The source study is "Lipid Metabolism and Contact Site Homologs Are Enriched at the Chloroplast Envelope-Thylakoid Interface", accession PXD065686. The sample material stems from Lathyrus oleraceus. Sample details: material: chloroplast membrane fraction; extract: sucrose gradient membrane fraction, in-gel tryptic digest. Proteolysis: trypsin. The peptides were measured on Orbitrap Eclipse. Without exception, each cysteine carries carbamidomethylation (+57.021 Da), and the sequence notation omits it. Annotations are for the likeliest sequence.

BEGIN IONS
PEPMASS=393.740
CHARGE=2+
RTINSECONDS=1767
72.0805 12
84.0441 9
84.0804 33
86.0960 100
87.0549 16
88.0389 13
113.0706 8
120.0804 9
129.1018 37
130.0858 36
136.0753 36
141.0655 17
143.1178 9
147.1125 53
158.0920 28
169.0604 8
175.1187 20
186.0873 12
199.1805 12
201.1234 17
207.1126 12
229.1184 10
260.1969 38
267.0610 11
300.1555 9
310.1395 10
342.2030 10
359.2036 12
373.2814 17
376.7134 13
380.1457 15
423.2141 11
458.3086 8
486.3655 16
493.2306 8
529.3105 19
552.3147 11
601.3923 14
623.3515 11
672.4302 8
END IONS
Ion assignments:
* 147.1125 = y1
* 260.1969 = y2
* 373.2814 = y3
* 486.3655 = y4
* 601.3923 = y5
* 672.4302 = y6
* 186.0873 = b2
* 129.1018 = y1-H2O
* 130.0858 = y1-NH3
* 169.0604 = b2-NH3
* 87.0549 = a1
* 158.0920 = a2
* 201.1234 = int DI-CO
* 229.1184 = int DI
* 300.1555 = int ADI
* 342.2030 = int DII
* 84.0804 = imm K-NH3
* 86.0960 = imm L/I
* 88.0389 = imm D
Leading candidate: NADIIIK, probability 0.98
Mods: none
Formula: C35H63N9O11
Theoretical neutral mass: 785.4647 Da
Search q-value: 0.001
Protein match: Phosphoribulokinase/uridine kinase domain-containing protein (KIW84_032114, A0A9D4XU28)
Location: 294-300
Organism: Pisum sativum
Observed mass: 785.465 Da
Residues whose order the peaks leave open: none